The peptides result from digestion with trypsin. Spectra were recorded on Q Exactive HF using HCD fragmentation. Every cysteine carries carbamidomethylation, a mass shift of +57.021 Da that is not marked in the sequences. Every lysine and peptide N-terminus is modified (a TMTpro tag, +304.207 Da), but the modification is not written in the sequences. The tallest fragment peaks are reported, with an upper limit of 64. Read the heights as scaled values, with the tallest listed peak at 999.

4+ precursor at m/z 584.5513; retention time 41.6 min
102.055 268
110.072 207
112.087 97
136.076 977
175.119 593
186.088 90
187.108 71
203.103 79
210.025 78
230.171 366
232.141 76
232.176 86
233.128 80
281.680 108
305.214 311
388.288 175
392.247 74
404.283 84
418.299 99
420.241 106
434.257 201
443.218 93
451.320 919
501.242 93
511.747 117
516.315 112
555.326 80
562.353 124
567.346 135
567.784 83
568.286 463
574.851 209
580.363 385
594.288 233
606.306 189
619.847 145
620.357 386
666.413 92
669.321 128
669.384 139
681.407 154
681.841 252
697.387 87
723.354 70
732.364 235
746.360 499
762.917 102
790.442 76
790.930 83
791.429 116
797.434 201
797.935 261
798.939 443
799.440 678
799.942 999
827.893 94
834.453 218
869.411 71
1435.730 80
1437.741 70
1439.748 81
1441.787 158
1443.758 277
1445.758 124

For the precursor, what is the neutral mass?
By the relation M = (m/z − 1.00728) × 4, M is 2334.176 Da.

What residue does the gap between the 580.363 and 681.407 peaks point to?
The step is 101.044; threonine (T) has residue mass 101.048 and matches it.

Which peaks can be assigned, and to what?
102.055 immonium E | 112.087 immonium R-NH3 | 136.076 immonium Y | 281.680 y2-H2O 2+ | 305.214 cleaved tag | 434.257 b1 | 451.320 y1 | 562.353 y2-H2O | 567.784 b7 2+ | 580.363 y2 | 594.288 b2 | 681.407 y3 | 681.841 b9 2+ | 732.364 b4-H2O | 746.360 b10 2+ | 827.893 b11 2+ | 869.411 b12-H2O 2+

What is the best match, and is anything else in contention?
#1 ECVGNNRVEEYTEK | 0.99

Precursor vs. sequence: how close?
Referenced to the computed m/z of 584.5516, the error is -0.4 ppm.

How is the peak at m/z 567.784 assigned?
You are looking at b7 2+ at m/z 567.784, which corresponds to the first 7 residues (ECVGNNR), charge 2+.